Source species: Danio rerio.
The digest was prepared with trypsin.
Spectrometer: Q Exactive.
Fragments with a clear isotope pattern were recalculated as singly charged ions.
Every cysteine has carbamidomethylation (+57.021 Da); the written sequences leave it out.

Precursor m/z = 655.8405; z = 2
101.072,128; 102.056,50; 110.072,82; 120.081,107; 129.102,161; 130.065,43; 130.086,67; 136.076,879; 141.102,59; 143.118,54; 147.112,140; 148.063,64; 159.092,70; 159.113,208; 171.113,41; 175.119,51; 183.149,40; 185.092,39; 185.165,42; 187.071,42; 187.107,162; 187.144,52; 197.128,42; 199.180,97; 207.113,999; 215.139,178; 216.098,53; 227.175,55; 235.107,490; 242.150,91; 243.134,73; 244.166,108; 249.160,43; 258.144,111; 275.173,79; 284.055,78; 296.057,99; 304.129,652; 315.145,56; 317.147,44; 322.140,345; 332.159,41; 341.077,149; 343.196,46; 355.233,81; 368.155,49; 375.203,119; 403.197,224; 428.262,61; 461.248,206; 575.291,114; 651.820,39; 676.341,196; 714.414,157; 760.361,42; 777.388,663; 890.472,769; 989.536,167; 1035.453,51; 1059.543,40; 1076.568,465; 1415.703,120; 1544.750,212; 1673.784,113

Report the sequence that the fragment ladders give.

Converting the precursor at m/z 655.8405 (2+) to neutral mass gives 1309.666 Da.

From a start of water plus a proton (19.018), the y ions read from the C-terminal end:
y1 147.112: +128.094 = K
y2 275.173: +128.061 = Q
y3 461.248: +186.075 = W
y4 575.291: +114.043 = N
y5 676.341: +101.050 = T
y6 777.388: +101.047 = T
y7 890.472: +113.084 = L/I
y8 989.536: +99.064 = V
y9 1076.568: +87.032 = S
Mass difference, last y ion to MH+: 234.11 = a gap that could be A + Y, or F + S, or H + P

b fragments, read from the N-terminus, starting with one proton (1.007):
b2 235.107: +234.100 = a gap that could be A + Y, or F + S, or H + P
b3 322.140: +87.033 = S

Partial sequence: <234.100>SVLTTNWQK. L is written for L/I.

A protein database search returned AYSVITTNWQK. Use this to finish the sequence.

The gap of 234.100 is AY, calculated 234.100.
The whole peptide comes to 1309.667 Da, against 1309.666 measured.

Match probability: 0.99
Fragment ions: y1+ +K 147.112 | y2+ +Q 275.173 | y3+ +W 461.248 | y4+ +N 575.291 | y5+ +T 676.341 | y6+ +T 777.388 | y7+ +I 890.472 | y8+ +V 989.536 | y9+ +S 1076.568 | b2+ +AY 235.107 | b3+ +S 322.140 | y1-H2O+ 129.102 | y1-NH3+ 130.086 | y2-NH3+ 258.144 | y6-NH3+ 760.361 | y9-NH3+ 1059.543 | b3-H2O+ 304.129 | b4-H2O+ 403.197 | a2+ 207.113 | internal SV-CO 159.113 | internal SV 187.107 | internal IT-CO 187.144 | internal IT-H2O 197.128 | internal IT 215.139 | internal TN 216.098 | internal WQ 315.145 | internal TTN 317.147 | Imm-Q 101.072 | Imm-Y 136.076 | Imm-W 159.092